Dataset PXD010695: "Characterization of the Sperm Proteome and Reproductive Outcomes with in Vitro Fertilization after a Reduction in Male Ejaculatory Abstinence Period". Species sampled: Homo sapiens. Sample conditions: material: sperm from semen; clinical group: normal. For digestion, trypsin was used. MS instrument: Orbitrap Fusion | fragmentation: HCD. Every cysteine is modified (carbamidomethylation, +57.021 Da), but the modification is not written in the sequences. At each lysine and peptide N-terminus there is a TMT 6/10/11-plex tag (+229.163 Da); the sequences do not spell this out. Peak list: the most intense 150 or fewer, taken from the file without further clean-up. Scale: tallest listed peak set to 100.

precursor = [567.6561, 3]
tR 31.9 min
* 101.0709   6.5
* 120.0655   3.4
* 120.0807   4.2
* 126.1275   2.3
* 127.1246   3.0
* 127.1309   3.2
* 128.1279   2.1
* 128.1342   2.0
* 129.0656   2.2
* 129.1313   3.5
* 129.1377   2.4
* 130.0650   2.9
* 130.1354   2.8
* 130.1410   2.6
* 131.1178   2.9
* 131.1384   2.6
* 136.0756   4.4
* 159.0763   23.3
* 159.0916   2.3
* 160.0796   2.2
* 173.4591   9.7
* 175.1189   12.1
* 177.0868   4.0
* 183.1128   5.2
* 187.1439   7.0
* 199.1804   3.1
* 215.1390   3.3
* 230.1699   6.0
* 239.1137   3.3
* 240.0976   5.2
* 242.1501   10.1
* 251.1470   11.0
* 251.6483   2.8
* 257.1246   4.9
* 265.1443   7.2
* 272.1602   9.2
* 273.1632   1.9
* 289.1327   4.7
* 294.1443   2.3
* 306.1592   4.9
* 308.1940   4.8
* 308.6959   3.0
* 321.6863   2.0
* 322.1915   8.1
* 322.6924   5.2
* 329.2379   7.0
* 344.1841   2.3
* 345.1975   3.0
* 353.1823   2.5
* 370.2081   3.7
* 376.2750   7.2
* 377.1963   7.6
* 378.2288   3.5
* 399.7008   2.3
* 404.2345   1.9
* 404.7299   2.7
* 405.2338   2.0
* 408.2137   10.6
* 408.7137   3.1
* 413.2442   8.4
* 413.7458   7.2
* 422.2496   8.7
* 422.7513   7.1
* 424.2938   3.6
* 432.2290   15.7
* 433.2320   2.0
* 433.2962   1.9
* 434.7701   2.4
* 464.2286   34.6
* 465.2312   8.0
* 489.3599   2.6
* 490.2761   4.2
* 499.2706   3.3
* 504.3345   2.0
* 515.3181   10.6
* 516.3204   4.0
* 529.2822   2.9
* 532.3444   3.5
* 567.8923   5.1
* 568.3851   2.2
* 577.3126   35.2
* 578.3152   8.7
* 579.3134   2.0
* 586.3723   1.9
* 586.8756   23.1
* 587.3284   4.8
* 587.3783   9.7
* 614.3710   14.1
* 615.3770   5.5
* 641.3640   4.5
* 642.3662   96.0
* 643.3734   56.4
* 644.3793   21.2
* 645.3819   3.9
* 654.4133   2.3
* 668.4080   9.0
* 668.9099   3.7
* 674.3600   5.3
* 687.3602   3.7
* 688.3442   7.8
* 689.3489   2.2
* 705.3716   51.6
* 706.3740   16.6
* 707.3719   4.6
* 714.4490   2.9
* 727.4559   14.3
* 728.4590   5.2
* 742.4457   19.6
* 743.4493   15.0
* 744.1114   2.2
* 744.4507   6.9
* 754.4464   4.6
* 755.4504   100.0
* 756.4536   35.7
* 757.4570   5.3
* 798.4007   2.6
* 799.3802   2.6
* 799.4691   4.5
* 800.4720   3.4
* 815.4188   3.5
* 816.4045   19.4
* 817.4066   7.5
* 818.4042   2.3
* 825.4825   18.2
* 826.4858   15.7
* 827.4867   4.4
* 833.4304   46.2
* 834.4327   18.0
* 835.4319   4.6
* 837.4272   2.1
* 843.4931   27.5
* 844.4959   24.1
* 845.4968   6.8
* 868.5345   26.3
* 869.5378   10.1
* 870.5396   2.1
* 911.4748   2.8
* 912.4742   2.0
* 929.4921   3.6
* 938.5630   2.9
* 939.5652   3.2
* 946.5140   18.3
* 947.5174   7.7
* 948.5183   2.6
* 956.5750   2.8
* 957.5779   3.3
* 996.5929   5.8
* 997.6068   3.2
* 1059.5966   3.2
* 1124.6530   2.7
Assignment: DSPLLLQQISAMR
Confidence: confident
Runners-up: n/a
PTMs: only the fixed ones; Theoretical neutral mass: 1699.9494 Da; Mass error: -1.7 ppm; Explained intensity: 66%; Bonds covered: 12 of 12; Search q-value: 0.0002; Protein: Dynactin subunit 1 (DCTN1, Q14203); Residues: 1089-1101; Species: Homo sapiens; Order not fixed by the main ion series: none
Fragment annotation: 175.1189 (y(1)), 306.1592 (y(2)), 377.1963 (y(3)), 464.2286 (y(4)), 577.3126 (y(5)), 705.3716 (y(6)), 833.4304 (y(7)), 946.5140 (y(8)), 1059.5966 (y(9)), 345.1975 (b(1)), 432.2290 (b(2)), 529.2822 (b(3)), 642.3662 (b(4)), 755.4504 (b(5)), 868.5345 (b(6)), 996.5929 (b(7)), 1124.6530 (b(8)), 289.1327 (y(2)-NH3), 687.3602 (y(6)-H2O), 688.3442 (y(6)-NH3), 344.1841 (y(6)-H2O++), 815.4188 (y(7)-H2O), 816.4045 (y(7)-NH3), 408.2137 (y(7)-H2O++), 929.4921 (y(8)-NH3), 404.2345 (a(2)), 614.3710 (a(4)), 727.4559 (a(5)), 159.0763 (internal-SA), 242.1501 (internal-LQ), 257.1246 (internal-QQ), 272.1602 (internal-ISA), 370.2081 (internal-LQQ), 101.0709 (imm. Q), 230.1699 (intact tag), 126.1275 (tag reporter), 127.1246 (tag reporter), 127.1309 (tag reporter), 128.1279 (tag reporter), 128.1342 (tag reporter), 129.1313 (tag reporter), 129.1377 (tag reporter), 130.1354 (tag reporter), 130.1410 (tag reporter), 131.1384 (tag reporter), 160.0796 (internal-SA isotope), 273.1632 (internal-ISA isotope), 408.7137 (y(7)-H2O++ isotope), 433.2320 (b(2) isotope), 465.2312 (y(4) isotope), 578.3152 (y(5) isotope), 579.3134 (y(5) 2nd isotope), 615.3770 (a(4) isotope), 643.3734 (b(4) isotope), 644.3793 (b(4) 2nd isotope), 645.3819 (b(4) 3rd isotope), 689.3489 (y(6)-NH3 isotope), 706.3740 (y(6) isotope), 707.3719 (y(6) 2nd isotope), 728.4590 (a(5) isotope), 756.4536 (b(5) isotope), 757.4570 (b(5) 2nd isotope), 817.4066 (y(7)-NH3 isotope), 818.4042 (y(7)-NH3 2nd isotope), 834.4327 (y(7) isotope), 835.4319 (y(7) 2nd isotope), 869.5378 (b(6) isotope), 870.5396 (b(6) 2nd isotope), 947.5174 (y(8) isotope), 948.5183 (y(8) 2nd isotope)